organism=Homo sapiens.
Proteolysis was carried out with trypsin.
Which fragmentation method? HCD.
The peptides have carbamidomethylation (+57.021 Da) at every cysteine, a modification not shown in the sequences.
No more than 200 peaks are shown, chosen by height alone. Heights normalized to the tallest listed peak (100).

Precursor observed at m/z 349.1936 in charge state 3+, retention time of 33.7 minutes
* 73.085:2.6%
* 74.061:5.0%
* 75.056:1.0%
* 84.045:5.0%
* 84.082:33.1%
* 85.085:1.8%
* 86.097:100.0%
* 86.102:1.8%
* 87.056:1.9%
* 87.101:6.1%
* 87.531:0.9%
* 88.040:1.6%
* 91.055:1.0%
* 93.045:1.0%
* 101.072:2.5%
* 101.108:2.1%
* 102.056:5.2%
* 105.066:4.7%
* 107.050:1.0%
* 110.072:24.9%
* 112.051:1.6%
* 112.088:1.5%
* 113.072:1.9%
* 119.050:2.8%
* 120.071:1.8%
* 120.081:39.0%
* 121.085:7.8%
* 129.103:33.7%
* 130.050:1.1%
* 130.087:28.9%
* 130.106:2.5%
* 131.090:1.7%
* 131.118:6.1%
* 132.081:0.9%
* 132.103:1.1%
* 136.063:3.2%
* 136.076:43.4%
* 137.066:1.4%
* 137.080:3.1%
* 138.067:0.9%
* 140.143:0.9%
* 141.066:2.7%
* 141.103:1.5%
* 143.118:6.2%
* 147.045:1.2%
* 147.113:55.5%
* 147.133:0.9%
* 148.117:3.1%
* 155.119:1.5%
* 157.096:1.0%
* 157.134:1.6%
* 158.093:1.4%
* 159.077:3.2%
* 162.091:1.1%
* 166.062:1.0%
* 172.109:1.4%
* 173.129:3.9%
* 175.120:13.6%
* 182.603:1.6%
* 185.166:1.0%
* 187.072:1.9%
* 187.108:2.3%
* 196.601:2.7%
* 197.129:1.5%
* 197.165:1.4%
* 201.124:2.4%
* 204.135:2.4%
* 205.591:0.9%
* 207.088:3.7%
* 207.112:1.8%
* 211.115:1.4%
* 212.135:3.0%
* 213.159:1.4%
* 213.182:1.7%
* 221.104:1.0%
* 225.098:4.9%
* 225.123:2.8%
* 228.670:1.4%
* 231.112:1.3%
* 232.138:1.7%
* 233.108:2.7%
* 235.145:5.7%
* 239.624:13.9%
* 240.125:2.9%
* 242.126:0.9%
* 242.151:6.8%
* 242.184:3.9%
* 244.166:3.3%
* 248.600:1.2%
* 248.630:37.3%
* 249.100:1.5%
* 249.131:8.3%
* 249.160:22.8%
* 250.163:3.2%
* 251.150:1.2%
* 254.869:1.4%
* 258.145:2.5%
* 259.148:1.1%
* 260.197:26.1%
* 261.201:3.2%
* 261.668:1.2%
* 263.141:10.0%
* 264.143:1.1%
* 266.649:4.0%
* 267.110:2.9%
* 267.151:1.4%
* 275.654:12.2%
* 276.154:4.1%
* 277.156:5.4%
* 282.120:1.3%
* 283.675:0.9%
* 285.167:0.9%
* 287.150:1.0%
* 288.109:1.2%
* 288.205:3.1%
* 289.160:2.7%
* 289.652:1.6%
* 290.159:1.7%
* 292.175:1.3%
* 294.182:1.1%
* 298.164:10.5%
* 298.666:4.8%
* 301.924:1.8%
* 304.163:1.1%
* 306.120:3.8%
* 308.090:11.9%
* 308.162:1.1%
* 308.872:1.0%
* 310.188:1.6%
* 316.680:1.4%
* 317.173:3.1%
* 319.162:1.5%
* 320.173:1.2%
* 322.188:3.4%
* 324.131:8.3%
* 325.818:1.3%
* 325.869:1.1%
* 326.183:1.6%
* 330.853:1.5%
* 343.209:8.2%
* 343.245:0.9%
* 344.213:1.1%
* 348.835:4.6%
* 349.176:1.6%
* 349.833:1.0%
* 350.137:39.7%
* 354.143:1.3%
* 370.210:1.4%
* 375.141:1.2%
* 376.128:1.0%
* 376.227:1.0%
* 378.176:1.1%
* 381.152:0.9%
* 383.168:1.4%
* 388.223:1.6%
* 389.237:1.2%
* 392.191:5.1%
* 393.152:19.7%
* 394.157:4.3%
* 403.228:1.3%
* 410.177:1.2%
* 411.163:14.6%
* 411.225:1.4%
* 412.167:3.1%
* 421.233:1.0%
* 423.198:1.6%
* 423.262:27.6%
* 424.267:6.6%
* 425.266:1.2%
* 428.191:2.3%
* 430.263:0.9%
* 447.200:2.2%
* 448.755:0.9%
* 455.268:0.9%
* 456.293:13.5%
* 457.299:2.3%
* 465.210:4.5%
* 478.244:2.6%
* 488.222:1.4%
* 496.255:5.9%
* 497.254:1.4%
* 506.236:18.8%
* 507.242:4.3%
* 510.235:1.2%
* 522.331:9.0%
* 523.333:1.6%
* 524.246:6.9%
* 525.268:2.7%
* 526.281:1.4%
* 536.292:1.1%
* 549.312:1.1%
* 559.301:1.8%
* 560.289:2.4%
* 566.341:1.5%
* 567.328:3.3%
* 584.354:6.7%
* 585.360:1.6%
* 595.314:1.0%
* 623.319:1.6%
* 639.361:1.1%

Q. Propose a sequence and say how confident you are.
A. GEHSIVYLK
Confidence in the match: secure

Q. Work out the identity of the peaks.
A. 74.061: y1++ | 84.045: Imm-E-H2O | 84.082: Imm-K-NH3 | 85.085: Imm-K-NH3 isotope | 86.097: Imm-L/I | 87.101: Imm-L/I isotope | 101.108: Imm-K | 102.056: Imm-E | 110.072: Imm-H | 129.103: y1-H2O | 130.087: y1-NH3 | 130.106: y1-H2O isotope | 131.090: y1-NH3 isotope | 136.076: Imm-Y | 137.080: Imm-Y isotope | 147.113: y1 | 148.117: y1 isotope | 159.077: a2 | 173.129: internal SI-CO | 185.166: internal IV-CO | 187.072: b2 | 201.124: internal SI | 207.088: internal HS-H2O | 212.135: y3++ | 213.159: internal IV | 225.098: internal HS | 235.145: internal VY-CO | 249.100: internal EH-H2O | 249.160: internal YL-CO | 250.163: internal YL-CO isotope | 260.197: y2 | 261.201: y2 isotope | 261.668: y4++ | 263.141: internal VY | 264.143: internal VY isotope | 267.110: internal EH | 277.156: internal YL | 306.120: b3-H2O | 324.131: b3 | 354.143: internal EHS | 376.227: internal IVY | 383.168: a4 | 393.152: b4-H2O | 394.157: b4-H2O isotope | 411.163: b4 | 412.167: b4 isotope | 423.262: y3 | 424.267: y3 isotope | 496.255: a5 | 497.254: a5 isotope | 506.236: b5-H2O | 507.242: b5-H2O isotope | 522.331: y4 | 523.333: y4 isotope | 524.246: b5 | 623.319: b6